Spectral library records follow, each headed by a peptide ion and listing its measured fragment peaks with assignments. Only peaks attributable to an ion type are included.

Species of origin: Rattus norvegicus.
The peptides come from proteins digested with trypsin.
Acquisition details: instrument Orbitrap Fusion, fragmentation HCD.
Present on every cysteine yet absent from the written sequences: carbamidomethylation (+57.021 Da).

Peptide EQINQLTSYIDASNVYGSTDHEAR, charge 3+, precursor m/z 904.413
136.076, 20 = imm(Y)
228.135, 10 = int(IN)
240.098, 41 = b2-H2O
241.082, 10 = b2-NH3
243.109, 18 = int(NQ)
246.157, 12 = y2
258.109, 61 = b2
353.182, 17 = b3-H2O
356.193, 25 = int(QIN)
371.193, 14 = b3
408.191, 17 = y7^2+
467.225, 14 = b4-H2O
512.254, 23 = y4
518.229, 13 = y9^2+
595.282, 30 = b5-H2O
596.276, 14 = b5-NH3
613.296, 15 = b5
708.365, 13 = b6-H2O
726.379, 13 = b6
728.330, 9 = y6
761.329, 19 = y14^2+
815.361, 15 = y7
817.875, 19 = y15^2+
872.385, 66 = y8
899.407, 22 = y16^2+
942.918, 35 = y17^2+
993.444, 63 = y18^2+
1035.448, 100 = y9
1049.991, 29 = y19^2+
1050.488, 50 = y19^2+ 13C
1105.516, 10 = y20-NH3^2+
1114.022, 10 = y20^2+
1134.522, 18 = y10
1162.535, 11 = y21-NH3^2+
1171.035, 23 = y21^2+
1227.585, 14 = y22^2+
1228.077, 24 = y22^2+ 13C
1248.560, 20 = y11
1335.594, 29 = y12
1406.620, 18 = y13
1521.656, 32 = y14
1634.753, 12 = y15
Probability: 90%